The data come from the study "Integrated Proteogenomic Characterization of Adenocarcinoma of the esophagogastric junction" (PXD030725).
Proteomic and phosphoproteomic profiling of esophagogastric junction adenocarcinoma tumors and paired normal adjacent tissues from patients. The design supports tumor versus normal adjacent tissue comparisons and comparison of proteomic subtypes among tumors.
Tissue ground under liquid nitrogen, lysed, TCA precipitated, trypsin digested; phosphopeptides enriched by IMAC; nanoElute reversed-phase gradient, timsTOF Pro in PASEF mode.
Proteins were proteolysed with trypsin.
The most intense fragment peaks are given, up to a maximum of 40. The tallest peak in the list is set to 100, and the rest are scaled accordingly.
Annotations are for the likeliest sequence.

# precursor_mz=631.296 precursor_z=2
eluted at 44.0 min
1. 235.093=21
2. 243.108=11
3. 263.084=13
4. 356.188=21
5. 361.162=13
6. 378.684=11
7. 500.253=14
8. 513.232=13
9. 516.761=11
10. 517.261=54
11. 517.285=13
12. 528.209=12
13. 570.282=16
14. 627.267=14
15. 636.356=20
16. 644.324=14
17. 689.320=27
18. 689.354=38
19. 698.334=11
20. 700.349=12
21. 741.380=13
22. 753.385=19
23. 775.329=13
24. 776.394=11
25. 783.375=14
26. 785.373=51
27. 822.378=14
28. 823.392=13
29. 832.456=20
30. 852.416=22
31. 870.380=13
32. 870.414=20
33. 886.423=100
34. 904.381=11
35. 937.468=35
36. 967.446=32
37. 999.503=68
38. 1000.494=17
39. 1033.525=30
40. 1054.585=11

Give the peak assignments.
243.108 y2 +HS, 356.188 y3 +L, 570.282 y5 +DV, 698.334 y6 +Q, 785.373 y7 +S, 886.423 y8 +T, 999.503 y9 +I, 500.253 y9(2+), 263.084 b2 +MM, 235.093 a2

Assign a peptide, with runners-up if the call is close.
{"MMITSQDVLHS": "almost certain"}

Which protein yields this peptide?
Cytochrome c oxidase subunit 2 (MT-CO2, P00403), residues 152 to 162.

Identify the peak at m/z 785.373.
m/z 785.373 is labelled y7, which refers to the last 7 residues (SQDVLHS), charge 1+.